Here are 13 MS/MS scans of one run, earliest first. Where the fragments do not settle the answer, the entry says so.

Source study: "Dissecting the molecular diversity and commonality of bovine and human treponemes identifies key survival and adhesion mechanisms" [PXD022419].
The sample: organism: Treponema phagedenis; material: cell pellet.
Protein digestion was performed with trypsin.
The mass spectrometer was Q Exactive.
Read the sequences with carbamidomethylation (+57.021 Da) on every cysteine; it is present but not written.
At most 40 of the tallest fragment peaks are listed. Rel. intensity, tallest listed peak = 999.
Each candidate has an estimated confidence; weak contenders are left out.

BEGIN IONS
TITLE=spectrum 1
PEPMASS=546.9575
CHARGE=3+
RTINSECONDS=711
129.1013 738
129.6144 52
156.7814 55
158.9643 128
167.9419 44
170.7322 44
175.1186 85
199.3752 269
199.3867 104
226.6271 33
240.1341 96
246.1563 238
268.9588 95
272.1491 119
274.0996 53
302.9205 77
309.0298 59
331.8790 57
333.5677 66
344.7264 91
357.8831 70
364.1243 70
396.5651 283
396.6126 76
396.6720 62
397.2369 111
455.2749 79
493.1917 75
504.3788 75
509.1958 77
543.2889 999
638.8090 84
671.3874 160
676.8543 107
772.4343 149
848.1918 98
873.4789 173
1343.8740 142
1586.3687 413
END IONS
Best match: EKKNEHTTKPAEAR
Assignment confidence: good
Ions assigned: {"y1": 175.1186, "b2-H2O": 240.1341, "y2": 246.1563, "y5^2": 272.1491, "y5": 543.2889, "y6": 671.3874, "y7": 772.4343, "y8": 873.4789}

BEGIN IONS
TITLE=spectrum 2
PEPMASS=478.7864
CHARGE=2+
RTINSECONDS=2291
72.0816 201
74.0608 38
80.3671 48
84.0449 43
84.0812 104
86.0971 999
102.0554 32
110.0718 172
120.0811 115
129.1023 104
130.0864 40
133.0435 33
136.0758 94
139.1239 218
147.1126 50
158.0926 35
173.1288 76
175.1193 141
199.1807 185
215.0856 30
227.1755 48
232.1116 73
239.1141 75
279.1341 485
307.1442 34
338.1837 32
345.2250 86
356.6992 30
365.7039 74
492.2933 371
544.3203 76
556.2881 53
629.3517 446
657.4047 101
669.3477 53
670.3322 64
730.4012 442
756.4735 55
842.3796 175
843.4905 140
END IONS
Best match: LLTHFGIR
Assignment confidence: firm
Ions assigned: {"immonium T": 74.0608, "immonium L/I": 86.0971, "immonium H": 110.0718, "immonium F": 120.0811, "y1-NH3": 158.0926, "y1": 175.1193, "a2": 199.1807, "b2": 227.1755, "internal-TH": 239.1141, "y3": 345.2250, "y6-H2O^2": 356.6992, "y6^2": 365.7039, "y4": 492.2933, "y5": 629.3517, "y6": 730.4012, "y7": 843.4905}

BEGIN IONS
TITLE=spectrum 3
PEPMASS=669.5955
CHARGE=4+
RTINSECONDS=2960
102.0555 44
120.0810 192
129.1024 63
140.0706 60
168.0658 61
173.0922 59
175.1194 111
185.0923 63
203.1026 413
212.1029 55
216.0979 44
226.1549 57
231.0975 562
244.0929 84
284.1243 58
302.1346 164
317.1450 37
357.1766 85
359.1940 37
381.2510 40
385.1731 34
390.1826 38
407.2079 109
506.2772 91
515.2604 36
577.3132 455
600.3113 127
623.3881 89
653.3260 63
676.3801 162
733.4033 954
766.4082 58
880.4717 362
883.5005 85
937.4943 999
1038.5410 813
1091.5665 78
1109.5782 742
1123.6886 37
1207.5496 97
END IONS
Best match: NKPIGIIFTGGPSSVYEEDSPKPDK
Assignment confidence: tentative
Ions assigned: {"immonium E": 102.0555, "immonium F": 120.0810, "y1-H2O": 129.1024, "y3": 359.1940, "b6": 623.3881, "b14-H2O^2": 676.3801, "y10": 1207.5496}
Probably co-isolated: TEATGFGVAVTMR, charge 2, m/z 670.34; its peaks: y1 175.1194, b2 231.0975, b3 302.1346, y3 407.2079, y4 506.2772, y5 577.3132, y7 733.4033, y8 880.4717, y9 937.4943, y10 1038.5410, y11 1109.5782

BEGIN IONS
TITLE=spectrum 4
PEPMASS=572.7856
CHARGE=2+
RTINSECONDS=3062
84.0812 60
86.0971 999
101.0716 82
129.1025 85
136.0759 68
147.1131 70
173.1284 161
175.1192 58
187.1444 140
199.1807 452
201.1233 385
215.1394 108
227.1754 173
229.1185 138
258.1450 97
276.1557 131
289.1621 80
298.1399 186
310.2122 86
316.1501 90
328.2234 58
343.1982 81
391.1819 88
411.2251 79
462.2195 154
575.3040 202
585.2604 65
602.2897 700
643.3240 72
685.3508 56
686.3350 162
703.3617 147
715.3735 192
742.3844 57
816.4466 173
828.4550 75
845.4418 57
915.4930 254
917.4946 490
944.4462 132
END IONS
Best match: SISDVFYSAR
Assignment confidence: good
Ions assigned: {"immonium L/I": 86.0971, "immonium Y": 136.0759, "a2": 173.1284, "y1": 175.1192, "b2": 201.1233, "internal-ISD-H2O": 298.1399, "internal-ISD": 316.1501, "y5": 643.3240, "y6": 742.3844, "y8": 944.4462}
Probably co-isolated: LLTLQLADEK, charge 2, m/z 572.33; its peaks: y1 147.1131, b2 227.1754, y2 276.1557, b3 328.2234, y3 391.1819, y4 462.2195, y5 575.3040, y6 703.3617, y7 816.4466, y8 917.4946

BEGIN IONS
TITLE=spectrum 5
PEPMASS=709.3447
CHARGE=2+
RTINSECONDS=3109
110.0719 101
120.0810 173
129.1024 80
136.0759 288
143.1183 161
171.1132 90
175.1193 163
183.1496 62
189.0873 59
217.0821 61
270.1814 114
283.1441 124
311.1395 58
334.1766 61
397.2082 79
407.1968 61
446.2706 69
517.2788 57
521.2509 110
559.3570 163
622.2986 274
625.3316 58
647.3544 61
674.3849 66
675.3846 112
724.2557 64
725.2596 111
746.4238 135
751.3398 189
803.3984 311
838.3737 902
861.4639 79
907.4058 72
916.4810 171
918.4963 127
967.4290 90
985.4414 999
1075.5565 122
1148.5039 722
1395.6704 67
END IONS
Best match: VGIYFSETGASMR
Assignment confidence: good
Ions assigned: {"immonium F": 120.0810, "a2": 129.1024, "immonium Y": 136.0759, "internal-GI-CO": 143.1183, "internal-GI": 171.1132, "y1": 175.1193, "internal-SE-CO": 189.0873, "internal-SE": 217.0821, "b3": 270.1814, "internal-YF-CO": 283.1441, "internal-YF": 311.1395, "internal-GIY": 334.1766, "y5": 521.2509, "y6": 622.2986, "y7": 751.3398, "y8": 838.3737, "y9-H2O": 967.4290, "y9": 985.4414, "y10": 1148.5039}

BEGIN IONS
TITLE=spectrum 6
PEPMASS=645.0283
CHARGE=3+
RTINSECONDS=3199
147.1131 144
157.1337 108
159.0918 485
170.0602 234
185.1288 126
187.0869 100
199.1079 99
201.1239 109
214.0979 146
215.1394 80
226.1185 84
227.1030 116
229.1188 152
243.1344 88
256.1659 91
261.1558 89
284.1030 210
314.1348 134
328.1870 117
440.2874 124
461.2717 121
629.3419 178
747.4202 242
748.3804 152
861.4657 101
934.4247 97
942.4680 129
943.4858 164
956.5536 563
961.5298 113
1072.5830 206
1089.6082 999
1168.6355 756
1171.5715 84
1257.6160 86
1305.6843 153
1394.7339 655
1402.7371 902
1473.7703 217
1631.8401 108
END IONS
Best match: ALIAAVPEPDPDRLSQIK
Assignment confidence: good
Ions assigned: {"y1": 147.1131, "a2": 157.1337, "b2": 185.1288, "internal-IAA": 256.1659, "b5": 440.2874, "y8": 956.5536, "y10": 1168.6355, "y12": 1394.7339}

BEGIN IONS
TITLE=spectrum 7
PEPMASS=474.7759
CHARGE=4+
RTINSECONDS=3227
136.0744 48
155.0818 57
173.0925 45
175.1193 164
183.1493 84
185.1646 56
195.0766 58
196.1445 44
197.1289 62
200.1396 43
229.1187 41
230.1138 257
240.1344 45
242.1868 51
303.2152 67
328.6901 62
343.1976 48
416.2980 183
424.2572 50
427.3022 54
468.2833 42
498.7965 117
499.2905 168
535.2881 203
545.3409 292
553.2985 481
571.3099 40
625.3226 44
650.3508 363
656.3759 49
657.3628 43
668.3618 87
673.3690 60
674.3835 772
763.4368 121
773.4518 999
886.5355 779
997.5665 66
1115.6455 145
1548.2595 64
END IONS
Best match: EALKEPITQIVEEIKR
Assignment confidence: firm
Ions assigned: {"a2": 173.0925, "y1": 175.1193, "y3-NH3^2": 200.1396, "internal-VE": 229.1187, "internal-TQ": 230.1138, "internal-LK": 242.1868, "y2": 303.2152, "y5-H2O^2": 328.6901, "internal-ITQ": 343.1976, "y3": 416.2980, "b4-H2O": 424.2572, "internal-LKEP": 468.2833, "y8-H2O^2": 498.7965, "y8-NH3^2": 499.2905, "y4": 545.3409, "b5-H2O": 553.2985, "b5": 571.3099, "b6-H2O": 650.3508, "y5-H2O": 656.3759, "y5-NH3": 657.3628, "b6": 668.3618, "y5": 674.3835, "b7-H2O": 763.4368, "y6": 773.4518, "y7": 886.5355, "y8-NH3": 997.5665, "y9": 1115.6455}

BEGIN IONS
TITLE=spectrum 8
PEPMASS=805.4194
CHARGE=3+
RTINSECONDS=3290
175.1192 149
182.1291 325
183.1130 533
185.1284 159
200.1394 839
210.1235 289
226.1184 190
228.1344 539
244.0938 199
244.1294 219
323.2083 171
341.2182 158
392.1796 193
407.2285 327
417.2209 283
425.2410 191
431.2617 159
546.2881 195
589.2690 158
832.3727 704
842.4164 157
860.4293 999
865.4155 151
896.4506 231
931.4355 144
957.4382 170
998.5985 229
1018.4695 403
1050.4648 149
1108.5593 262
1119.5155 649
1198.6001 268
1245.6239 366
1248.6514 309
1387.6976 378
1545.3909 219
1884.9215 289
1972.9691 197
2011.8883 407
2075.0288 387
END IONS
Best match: QVITASADGAIAAHSAAGYIDKLNG
Assignment confidence: good
Ions assigned: {"a2": 200.1394, "b2-H2O": 210.1235, "b2": 228.1344, "internal-ADG": 244.0938, "b3-H2O": 323.2083, "b3": 341.2182, "internal-YID": 392.1796, "b4-NH3": 425.2410, "y4": 431.2617, "y5": 546.2881, "b10-H2O": 896.4506, "y11": 1108.5593, "y12": 1245.6239, "y14": 1387.6976, "y20-NH3": 1884.9215, "y21": 1972.9691}

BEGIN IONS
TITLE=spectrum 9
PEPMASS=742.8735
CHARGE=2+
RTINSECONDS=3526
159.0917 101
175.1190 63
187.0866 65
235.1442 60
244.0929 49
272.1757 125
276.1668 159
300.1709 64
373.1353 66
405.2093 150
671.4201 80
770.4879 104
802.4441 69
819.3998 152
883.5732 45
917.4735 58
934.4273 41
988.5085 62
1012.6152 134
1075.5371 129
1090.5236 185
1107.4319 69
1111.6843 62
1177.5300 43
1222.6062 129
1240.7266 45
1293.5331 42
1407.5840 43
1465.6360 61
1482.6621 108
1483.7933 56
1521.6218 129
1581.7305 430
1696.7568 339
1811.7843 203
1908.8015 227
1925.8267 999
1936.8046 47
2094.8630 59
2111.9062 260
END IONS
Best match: VYFSADSLIDAQR
Assignment confidence: good
Ions assigned: {"y1": 175.1190, "a2": 235.1442, "y7": 802.4441, "y8": 917.4735, "y9": 988.5085, "y10": 1075.5371, "y11": 1222.6062}
Probably co-isolated: LWNDDVNYDRDWIDETR, charge 3, m/z 742.33; its peaks: y2 276.1668, b2 300.1709, y3 405.2093, y6 819.3998, y7 934.4273, y8 1090.5236, y11 1482.6621, y12 1581.7305, y13 1696.7568, y14 1811.7843, y15 1925.8267, y16 2111.9062

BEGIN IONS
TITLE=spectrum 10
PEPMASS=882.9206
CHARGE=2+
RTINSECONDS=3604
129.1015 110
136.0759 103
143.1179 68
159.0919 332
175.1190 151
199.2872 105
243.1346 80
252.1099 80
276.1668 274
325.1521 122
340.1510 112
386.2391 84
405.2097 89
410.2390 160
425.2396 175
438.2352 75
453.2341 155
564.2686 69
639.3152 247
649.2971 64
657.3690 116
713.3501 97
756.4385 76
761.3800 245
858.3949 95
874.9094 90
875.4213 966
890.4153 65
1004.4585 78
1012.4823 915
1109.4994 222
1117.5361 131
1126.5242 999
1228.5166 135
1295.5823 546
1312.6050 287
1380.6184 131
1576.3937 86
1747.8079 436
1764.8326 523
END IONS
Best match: [Gln->pyro-Glu]-QLDLWNHNINEETR
Assignment confidence: firm
Ions assigned: {"immonium W": 159.0919, "y1": 175.1190, "internal-NH": 252.1099, "y2": 276.1668, "b3": 340.1510, "y3": 405.2097, "a4": 425.2396, "b4": 453.2341, "b5": 639.3152, "y11^2": 713.3501, "y6": 761.3800, "y7-NH3": 858.3949, "y7": 875.4213, "b7": 890.4153, "b8": 1004.4585, "y8": 1012.4823, "y9-NH3": 1109.4994, "b9": 1117.5361, "y9": 1126.5242, "y10-NH3": 1295.5823, "y10": 1312.6050, "prec": 1764.8326}

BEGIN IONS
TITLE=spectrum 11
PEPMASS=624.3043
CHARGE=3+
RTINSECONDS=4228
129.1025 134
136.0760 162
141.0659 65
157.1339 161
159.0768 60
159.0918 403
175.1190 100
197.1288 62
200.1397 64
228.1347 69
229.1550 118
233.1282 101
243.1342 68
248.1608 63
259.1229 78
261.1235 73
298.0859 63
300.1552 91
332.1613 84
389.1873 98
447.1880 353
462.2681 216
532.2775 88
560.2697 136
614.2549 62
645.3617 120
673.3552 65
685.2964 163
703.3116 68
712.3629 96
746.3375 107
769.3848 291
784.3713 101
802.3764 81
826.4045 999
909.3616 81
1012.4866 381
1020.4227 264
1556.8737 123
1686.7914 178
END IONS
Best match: ADPYADLLWGGSYSSIR
Assignment confidence: firm
Ions assigned: {"immonium Y": 136.0760, "a2": 159.0768, "immonium W": 159.0918, "y1": 175.1190, "internal-PY-CO": 233.1282, "internal-PY": 261.1235, "internal-ADL": 300.1552, "internal-PYA": 332.1613, "b4": 447.1880, "y4": 462.2681, "internal-PYADL": 560.2697, "internal-PYADLL": 673.3552, "y6": 712.3629, "b7": 746.3375, "y7": 769.3848, "y8": 826.4045, "y9": 1012.4866}

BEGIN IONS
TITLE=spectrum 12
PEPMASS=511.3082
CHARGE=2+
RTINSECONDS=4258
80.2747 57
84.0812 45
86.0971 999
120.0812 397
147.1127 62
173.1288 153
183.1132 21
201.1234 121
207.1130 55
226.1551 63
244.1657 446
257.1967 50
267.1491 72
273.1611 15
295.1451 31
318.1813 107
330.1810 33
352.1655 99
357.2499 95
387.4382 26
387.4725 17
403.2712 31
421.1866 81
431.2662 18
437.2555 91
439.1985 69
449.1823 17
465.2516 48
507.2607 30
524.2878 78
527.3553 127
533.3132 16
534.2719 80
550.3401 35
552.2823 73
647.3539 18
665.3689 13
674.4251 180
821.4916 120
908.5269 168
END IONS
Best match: ISFFGLLPK
Assignment confidence: good
Ions assigned: {"immonium K-NH3": 84.0812, "immonium L/I": 86.0971, "immonium F": 120.0812, "y1": 147.1127, "a2": 173.1288, "b2-H2O": 183.1132, "b2": 201.1234, "y2-H2O": 226.1551, "y2": 244.1657, "internal-FF-CO": 267.1491, "internal-FF": 295.1451, "internal-FGL": 318.1813, "b3-H2O": 330.1810, "internal-FFG": 352.1655, "y3": 357.2499, "internal-FGLL": 431.2662, "internal-SFFG": 439.1985, "internal-FFGL": 465.2516, "a5": 524.2878, "y5": 527.3553, "b5-H2O": 534.2719, "b5": 552.2823, "b6-H2O": 647.3539, "b6": 665.3689, "y6": 674.4251, "y7": 821.4916, "y8": 908.5269}

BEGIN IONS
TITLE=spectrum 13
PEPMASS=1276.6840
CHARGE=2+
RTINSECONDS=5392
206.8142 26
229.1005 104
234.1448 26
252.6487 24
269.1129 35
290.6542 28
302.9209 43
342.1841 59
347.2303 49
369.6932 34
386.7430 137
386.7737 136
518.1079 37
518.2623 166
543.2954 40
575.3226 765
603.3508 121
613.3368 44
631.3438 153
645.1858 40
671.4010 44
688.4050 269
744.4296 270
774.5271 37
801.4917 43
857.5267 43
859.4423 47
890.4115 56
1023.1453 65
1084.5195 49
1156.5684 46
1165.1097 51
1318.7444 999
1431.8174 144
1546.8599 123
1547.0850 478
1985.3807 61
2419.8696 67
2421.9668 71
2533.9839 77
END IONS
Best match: VYNNGPESFLLPGSYLILPMISK
Assignment confidence: good
Ions assigned: {"internal-PM": 229.1005, "y2": 234.1448, "internal-LPM": 342.1841, "y3": 347.2303, "internal-PGSYL": 518.2623, "y5": 575.3226, "internal-PGSYLI": 631.3438, "y6": 688.4050, "y7": 801.4917, "y12": 1318.7444, "y13": 1431.8174}